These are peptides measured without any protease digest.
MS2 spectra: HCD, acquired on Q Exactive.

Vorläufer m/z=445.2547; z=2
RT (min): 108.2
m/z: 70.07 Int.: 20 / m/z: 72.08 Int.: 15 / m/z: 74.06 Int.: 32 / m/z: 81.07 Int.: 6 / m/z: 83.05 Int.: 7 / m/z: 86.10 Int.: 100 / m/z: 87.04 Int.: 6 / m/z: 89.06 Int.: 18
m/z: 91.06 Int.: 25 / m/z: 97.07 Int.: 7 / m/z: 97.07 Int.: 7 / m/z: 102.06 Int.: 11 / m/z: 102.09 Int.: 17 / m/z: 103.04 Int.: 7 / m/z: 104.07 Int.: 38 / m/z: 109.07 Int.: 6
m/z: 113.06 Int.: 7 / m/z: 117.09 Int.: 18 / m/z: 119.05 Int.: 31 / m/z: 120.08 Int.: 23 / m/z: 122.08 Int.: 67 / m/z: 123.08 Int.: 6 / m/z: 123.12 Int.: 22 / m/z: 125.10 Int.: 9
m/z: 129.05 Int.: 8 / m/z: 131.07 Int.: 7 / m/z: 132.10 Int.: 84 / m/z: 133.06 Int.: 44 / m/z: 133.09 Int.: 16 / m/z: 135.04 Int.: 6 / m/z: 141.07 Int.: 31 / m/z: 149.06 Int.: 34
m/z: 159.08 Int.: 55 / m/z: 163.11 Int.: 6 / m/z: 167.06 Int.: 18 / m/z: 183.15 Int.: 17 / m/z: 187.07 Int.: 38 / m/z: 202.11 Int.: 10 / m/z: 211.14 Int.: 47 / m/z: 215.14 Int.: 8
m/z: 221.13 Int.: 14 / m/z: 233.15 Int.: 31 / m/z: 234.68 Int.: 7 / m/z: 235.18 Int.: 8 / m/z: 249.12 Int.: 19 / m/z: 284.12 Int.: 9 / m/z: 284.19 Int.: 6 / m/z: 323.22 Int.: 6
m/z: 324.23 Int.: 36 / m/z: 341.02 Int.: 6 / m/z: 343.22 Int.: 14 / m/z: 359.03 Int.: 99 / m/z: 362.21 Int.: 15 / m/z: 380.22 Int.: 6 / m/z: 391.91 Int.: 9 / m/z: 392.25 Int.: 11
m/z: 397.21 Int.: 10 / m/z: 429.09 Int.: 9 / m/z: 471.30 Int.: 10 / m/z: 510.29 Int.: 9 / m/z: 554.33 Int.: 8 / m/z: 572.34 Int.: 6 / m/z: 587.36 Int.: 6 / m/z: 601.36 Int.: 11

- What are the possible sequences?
  1. GEPLIFTL [0.99]

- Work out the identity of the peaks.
  imm L/I (86.10), y1+ (132.10), a2+ (159.08), b2+ (187.07), int PLI (324.23), imm T (74.06), y2+ (233.15), imm F (120.08), imm P (70.07), y3-H2O+ (362.21), imm E (102.06), int PLIF (471.30), b4+ (397.21), b5+ (510.29), b3+ (284.12), y2-H2O+ (215.14), int PLIFT (572.34), y3+ (380.22)